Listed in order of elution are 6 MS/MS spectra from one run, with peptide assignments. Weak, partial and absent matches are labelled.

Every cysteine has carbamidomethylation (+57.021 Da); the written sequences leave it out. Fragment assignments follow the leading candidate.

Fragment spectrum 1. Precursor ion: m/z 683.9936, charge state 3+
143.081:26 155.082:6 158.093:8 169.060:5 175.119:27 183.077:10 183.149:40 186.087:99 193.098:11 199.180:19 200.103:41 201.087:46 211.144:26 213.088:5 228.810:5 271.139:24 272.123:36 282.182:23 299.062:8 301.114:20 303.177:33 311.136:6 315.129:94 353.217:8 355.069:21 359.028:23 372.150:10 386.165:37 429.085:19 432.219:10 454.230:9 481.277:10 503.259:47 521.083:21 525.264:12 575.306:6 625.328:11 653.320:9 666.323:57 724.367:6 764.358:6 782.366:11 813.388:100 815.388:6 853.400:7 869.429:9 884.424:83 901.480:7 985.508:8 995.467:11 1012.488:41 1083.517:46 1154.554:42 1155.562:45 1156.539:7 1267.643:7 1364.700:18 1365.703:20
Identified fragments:
143.081,int. AA
158.093,a2+
175.119,y1+
183.077,int. AE-H2O
183.149,int. PI-CO
186.087,b2+
200.103,int. AQ
201.087,int. AE
211.144,int. PI
213.088,int. DP
271.139,int. AAQ
272.123,int. AEA
282.182,int. PIA
301.114,int. QGD
303.177,y3+
311.136,int. FY
315.129,b3+
353.217,int. PIAA
372.150,int. AQGD
386.165,b4+
432.219,y4+
481.277,int. PIAAQ
503.259,y5+
625.328,y12-H2O++
666.323,y6+
813.388,y7+
884.424,y8+
995.467,y9-NH3+
1012.488,y9+
1083.517,y10+
1154.554,y11+
1155.562,y11+ iso1
1267.643,y12+
1364.700,y13+
1365.703,y13+ iso1
Match: [Carbamyl]-AAEAQGDPIAAQAFYAEGAR
Est. probability: 0.85
Mods: carbamylation on the N-terminus
Protein match: Soluble lytic murein transglycosylase SdpA (sdpA, A0A0H3C7P1)
Residues: 386-405
Precursor neutral mass: 2048.959 Da

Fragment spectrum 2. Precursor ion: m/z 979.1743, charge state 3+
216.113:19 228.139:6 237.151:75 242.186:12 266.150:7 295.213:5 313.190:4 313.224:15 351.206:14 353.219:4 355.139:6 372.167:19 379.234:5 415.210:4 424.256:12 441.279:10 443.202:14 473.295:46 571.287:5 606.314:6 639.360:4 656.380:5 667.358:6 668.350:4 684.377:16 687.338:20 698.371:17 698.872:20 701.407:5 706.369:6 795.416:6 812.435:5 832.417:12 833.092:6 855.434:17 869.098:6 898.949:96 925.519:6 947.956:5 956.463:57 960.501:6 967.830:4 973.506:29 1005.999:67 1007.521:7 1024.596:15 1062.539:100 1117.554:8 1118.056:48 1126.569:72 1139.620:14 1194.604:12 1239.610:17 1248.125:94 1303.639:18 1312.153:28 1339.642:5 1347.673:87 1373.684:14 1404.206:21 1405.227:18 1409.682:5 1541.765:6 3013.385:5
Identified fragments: none
Match: not identified
Precursor neutral mass: 2934.501 Da

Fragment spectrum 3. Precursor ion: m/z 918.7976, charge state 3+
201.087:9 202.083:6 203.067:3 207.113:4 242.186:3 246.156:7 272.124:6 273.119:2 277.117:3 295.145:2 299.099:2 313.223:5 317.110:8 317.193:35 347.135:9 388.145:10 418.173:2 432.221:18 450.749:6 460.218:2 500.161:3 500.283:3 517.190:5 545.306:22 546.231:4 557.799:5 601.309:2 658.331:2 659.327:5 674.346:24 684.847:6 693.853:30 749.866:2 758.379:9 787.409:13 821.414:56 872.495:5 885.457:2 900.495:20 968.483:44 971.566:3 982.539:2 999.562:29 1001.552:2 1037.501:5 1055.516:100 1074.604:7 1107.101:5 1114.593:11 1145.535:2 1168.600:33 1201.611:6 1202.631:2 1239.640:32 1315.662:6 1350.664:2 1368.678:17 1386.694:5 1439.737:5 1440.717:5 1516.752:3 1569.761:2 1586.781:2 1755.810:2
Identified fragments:
201.087,int. AE
202.083,int. SN
203.067,int. DS
242.186,b2+
246.156,y2+
272.124,int. AEA
273.119,int. SNA
277.117,int. FE
295.145,int. FF
299.099,int. DSN-H2O
313.223,b3+
317.110,int. DSN
317.193,y3+
347.135,int. QW[Dioxidation]
388.145,int. DSNA
418.173,int. AQW[Dioxidation]
432.221,y4+
450.749,b7++
460.218,int. W[Dioxidation]QL
500.283,b8++
545.306,y5+
546.231,int. AQW[Dioxidation]Q
557.799,b9++
601.309,b10++
658.331,b11++
674.346,y6+
684.847,y12++
693.853,b12++
749.866,b13-NH3++
758.379,b13++
787.409,b6+
821.414,y7+
872.495,a7+
900.495,b7+
968.483,y8+
971.566,a8+
982.539,b8-NH3+
999.562,b8+
1037.501,y9-H2O+
1055.516,y9+
1114.593,b9+
1168.600,y10+
1201.611,b10+
1239.640,y11+
1315.662,b11+
1350.664,y12-H2O+
1368.678,y12+
1386.694,b12+
1569.761,b14-NH3+
1586.781,b14+
1755.810,y16+
Match: KIAQW[Dioxidation]QLVDSNAEALSFFELDAAR
Est. probability: 0.85
Mods: dioxidation on W5
Protein match: Soluble lytic murein transglycosylase SdpA (sdpA, A0A0H3C7P1)
Residues: 88-111
Precursor neutral mass: 2753.371 Da

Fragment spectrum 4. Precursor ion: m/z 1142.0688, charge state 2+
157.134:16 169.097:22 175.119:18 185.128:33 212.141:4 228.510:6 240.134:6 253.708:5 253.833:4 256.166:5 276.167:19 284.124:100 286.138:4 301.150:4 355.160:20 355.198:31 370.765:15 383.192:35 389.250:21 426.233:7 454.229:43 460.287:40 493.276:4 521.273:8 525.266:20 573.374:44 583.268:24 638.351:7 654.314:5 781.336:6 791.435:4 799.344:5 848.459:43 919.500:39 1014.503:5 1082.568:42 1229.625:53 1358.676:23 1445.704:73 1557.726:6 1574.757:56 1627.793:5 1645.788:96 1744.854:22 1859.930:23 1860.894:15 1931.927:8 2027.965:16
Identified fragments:
157.134,a2+
169.097,int. AP
175.119,y1+
185.128,b2+
240.134,int. APA
256.166,b3+
276.167,y2+
284.124,int. PAD
286.138,int. ADV
355.160,int. APAD
383.192,int. PADV
389.250,y3+
454.229,int. PADVA
460.287,y4+
521.273,b6-H2O+
573.374,y5+
583.268,int. PADVAE
638.351,b7+
791.435,y6+
848.459,y7+
919.500,y8+
1082.568,y9+
1229.625,y10+
1358.676,y11+
1445.704,y12+
1557.726,y13-NH3+
1574.757,y13+
1627.793,y14-H2O+
1645.788,y14+
1744.854,y15+
2027.965,y18+
Match: ALAPADVAESEFYAGW[Dioxidation]IALTR
Est. probability: 0.90
Mods: dioxidation on W16
Protein match: Soluble lytic murein transglycosylase SdpA (sdpA, A0A0H3C7P1)
Residues: 332-352
Precursor neutral mass: 2282.123 Da

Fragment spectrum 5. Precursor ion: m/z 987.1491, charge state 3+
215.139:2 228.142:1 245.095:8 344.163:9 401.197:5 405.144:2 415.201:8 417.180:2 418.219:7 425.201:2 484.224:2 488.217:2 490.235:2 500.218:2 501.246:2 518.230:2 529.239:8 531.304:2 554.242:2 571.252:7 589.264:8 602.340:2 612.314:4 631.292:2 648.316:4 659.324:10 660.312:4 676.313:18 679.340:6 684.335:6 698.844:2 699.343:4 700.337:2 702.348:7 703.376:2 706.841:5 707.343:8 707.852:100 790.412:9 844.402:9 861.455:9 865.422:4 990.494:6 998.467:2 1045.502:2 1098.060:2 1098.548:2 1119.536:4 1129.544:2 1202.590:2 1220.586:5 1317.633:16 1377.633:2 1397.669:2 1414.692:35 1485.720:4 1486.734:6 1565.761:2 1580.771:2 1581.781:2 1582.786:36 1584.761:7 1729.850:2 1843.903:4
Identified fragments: none
Match: no peptide assigned
Precursor neutral mass: 2958.425 Da

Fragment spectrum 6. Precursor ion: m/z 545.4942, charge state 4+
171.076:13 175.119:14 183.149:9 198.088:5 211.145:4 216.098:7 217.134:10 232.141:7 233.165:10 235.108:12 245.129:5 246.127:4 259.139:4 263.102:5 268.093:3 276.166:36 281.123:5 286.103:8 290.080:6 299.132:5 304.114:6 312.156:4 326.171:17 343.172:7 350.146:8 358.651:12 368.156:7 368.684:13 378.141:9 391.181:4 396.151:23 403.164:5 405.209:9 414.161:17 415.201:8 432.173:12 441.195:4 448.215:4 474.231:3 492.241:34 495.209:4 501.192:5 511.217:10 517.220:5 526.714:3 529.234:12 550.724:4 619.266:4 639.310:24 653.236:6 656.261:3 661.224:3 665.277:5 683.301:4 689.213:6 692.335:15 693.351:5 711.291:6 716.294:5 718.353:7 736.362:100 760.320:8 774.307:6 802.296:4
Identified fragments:
175.119,y1+
183.149,int. PL-CO
198.088,b3-H2O+
211.145,int. PL
216.098,b3+
217.134,int. PF-CO
235.108,int. FS
245.129,int. PF
259.139,y2-NH3+
263.102,int. DF
276.166,y2+
286.103,int. STD-H2O
299.132,b4-H2O+
304.114,int. STD
326.171,int. DPL
368.684,y6++
405.209,y3+
414.161,b5-H2O+
432.173,b5+
441.195,int. DPLD
474.231,y4-H2O+
492.241,y4+
511.217,b6-H2O+
639.310,y5+
718.353,y6-H2O+
736.362,y6+
760.320,y12-H2O++
Match: GASTDPLDFIECIPFSETR and an aluminium ion in place of three protons (+23.958 Da), position not fixed by the fragments
Est. probability: 0.90
Protein match: Soluble lytic murein transglycosylase SdpA (sdpA, A0A0H3C7P1)
Residues: 630-648
Precursor neutral mass: 2177.948 Da

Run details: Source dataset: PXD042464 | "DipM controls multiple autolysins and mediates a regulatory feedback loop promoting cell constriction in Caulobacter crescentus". The sample originates from Caulobacter vibrioides. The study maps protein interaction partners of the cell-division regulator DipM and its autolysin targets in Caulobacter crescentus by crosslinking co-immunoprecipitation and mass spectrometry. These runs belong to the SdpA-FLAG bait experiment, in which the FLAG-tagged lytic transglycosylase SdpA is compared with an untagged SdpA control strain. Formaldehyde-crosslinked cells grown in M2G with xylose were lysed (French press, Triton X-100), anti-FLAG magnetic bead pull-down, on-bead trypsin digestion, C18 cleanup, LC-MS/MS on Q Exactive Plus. Enzyme: trypsin. MS/MS on Q Exactive Plus, fragmentation by HCD.